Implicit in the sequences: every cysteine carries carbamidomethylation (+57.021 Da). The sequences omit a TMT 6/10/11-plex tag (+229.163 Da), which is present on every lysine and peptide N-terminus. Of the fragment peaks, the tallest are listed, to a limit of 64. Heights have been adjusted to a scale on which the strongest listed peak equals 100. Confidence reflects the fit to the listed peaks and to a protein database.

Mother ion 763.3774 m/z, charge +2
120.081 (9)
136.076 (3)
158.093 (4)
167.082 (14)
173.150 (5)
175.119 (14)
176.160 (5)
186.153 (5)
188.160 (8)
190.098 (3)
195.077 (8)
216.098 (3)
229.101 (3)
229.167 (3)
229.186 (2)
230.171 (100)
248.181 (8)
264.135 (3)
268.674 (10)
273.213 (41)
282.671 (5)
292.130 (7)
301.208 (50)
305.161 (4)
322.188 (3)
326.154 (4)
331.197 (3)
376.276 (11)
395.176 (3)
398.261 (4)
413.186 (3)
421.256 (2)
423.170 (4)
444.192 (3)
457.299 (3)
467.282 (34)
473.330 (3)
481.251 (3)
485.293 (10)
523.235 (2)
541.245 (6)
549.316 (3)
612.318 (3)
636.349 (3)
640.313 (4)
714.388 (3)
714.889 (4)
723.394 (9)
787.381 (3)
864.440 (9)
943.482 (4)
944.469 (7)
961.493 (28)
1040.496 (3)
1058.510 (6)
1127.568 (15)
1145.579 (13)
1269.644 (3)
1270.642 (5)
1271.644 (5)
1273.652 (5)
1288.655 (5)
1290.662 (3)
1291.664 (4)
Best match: APS[Phospho]PPMSQVFR
Confidence: 0.99
Next best: none close
Mods: phosphorylation on S3
Intensity explained: 66%
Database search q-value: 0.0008
Measured neutral mass: 1524.740 Da
Residues whose order the peaks leave open: P5-M6
Peak labels: 175.119 = y1; 322.188 = y2; 421.256 = y3; 549.316 = y4; 636.349 = y5; 864.440 = y7; 961.493 = y8; 481.251 = y8 2+; 301.208 = b1; 398.261 = b2; 158.093 = y1-NH3; 305.161 = y2-NH3; 943.482 = y8-H2O; 944.469 = y8-NH3; 1127.568 = y10-H3PO4; 467.282 = b3-H3PO4; 273.213 = a1; 714.388 = prec-H3PO4 2+; 216.098 = SQ internal; 229.101 = PM internal; 326.154 = PPM internal; 413.186 = PPMS internal; 444.192 = PMSQ internal; 541.245 = PPMSQ internal; 640.313 = PPMSQV internal; 120.081 = F immonium; 230.171 = intact tag; 714.889 = prec-H3PO4 2+ isotope

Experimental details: The sample is from Mus musculus. Sample conditions: material: cultured cortical neurons; time: 14-15 days in vitro; medium: Basal Medium Eagle with B-27, FBS, glucose, L-glutamine; extract: phosphopeptide enrichment; mixed conditions: control vector (channels 126-128C) and Slk knockdown shRNA (channels 129N-131). Peptides were produced with trypsin as the protease. These are HCD spectra acquired on Q Exactive.